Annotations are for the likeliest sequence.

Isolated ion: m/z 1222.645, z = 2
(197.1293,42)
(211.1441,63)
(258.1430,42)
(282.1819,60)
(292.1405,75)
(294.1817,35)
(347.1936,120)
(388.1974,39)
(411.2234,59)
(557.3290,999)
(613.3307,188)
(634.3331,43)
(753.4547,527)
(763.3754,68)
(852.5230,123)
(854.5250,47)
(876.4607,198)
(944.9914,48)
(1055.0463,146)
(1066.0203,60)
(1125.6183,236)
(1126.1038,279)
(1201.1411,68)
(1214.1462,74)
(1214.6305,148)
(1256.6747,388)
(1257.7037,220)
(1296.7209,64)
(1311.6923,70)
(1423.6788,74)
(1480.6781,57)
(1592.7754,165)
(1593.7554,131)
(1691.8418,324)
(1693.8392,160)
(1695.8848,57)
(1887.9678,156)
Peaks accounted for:
* 347.1936 = y3 +AEK
* 557.3290 = y5 +PL
* 753.4547 = y7 +PV
* 852.5230 = y8 +V
* 1311.6923 = y12
* 1125.6183 = y20²⁺
* 292.1405 = b2 +(cam)-HP
* 634.3331 = b5 +LTQ
* 763.3754 = b6 +E
* 876.4607 = b7 +L
* 1592.7754 = b13
* 1691.8418 = b14 +V
* 1887.9678 = b16 +PV
* 258.1430 = y2-H2O
* 1214.1462 = precursor-NH3²⁺
* 197.1293 = VP internal
* 211.1441 = PL internal
* 282.1819 = PLA internal
* 294.1817 = PVP internal
* 411.2234 = PLAE internal
Suggested sequence: (cam)-HPLTQELKEC(cam)EGIVPVPLAEK
Est. probability: 0.50
Could also be: H(cam)PLTQELKEC(cam)EGIVPVPLAEK, 0.35
The site of the modification is ambiguous.
Taxon: Homo sapiens | Precursor neutral mass: 2443.275 Da

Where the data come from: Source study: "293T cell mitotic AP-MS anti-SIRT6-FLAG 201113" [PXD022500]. Biological source: Homo sapiens. Conditions of this sample: strain: HEK293T; material: cells; treatment: paclitaxel (mitotic arrest); time: mitosis; medium: DMEM with 10% fetal bovine serum; extract: anti-FLAG immunoprecipitation, in-gel digest. Proteins were proteolysed with trypsin. Instrument and fragmentation method: Q Exactive HF, HCD.